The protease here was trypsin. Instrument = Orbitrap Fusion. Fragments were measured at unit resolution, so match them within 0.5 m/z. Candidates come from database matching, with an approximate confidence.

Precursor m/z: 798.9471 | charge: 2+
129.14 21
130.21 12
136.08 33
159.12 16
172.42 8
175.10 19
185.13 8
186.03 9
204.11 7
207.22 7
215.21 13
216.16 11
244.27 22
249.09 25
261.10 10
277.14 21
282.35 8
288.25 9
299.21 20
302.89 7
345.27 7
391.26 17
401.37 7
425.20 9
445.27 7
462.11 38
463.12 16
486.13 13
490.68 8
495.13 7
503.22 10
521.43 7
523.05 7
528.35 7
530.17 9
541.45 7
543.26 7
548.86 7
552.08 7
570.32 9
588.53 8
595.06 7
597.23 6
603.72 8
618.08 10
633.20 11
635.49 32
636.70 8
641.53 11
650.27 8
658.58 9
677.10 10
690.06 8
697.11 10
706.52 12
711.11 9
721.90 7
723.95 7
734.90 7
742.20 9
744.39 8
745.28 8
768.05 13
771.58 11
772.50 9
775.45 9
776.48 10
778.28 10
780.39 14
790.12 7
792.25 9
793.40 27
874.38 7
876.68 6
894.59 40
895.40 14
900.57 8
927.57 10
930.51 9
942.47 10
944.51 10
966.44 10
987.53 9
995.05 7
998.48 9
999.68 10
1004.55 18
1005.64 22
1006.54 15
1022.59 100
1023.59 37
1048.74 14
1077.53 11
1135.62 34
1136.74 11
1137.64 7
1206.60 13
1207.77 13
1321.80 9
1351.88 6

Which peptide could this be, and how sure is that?
YLNAIQTSAPHLLR
Reliability: almost certain, 99%

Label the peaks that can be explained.
175.10 is y1; 249.09 is a2; 277.14 is b2; 288.25 is y2; 391.26 is b3; 401.37 is y3; 445.27 is b4-NH3; 462.11 is b4; 463.12 is b4 iso1; 521.43 is y4-NH3; 635.49 is y5; 706.52 is y6; 775.45 is y7-H2O; 776.48 is y7-NH3 or a7; 790.12 is prec-H2O++; 793.40 is y7; 874.38 is b8-NH3; 876.68 is y8-H2O; 894.59 is y8; 895.40 is y8 iso1; 944.51 is b9-H2O; 1004.55 is y9-H2O; 1022.59 is y9; 1023.59 is y9 iso1; 1135.62 is y10; 1136.74 is y10 iso1; 1206.60 is y11

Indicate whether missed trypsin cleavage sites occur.
Count: 0.

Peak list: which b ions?
b2, b3 and b4.

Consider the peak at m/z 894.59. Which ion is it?
mz=894.59; ion=y8; description=the last 8 residues (TSAPHLLR), charge 1+

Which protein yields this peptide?
Eukaryotic translation initiation factor 3 subunit E (TIF3E1, Q9C5Z3), residues 243 to 256.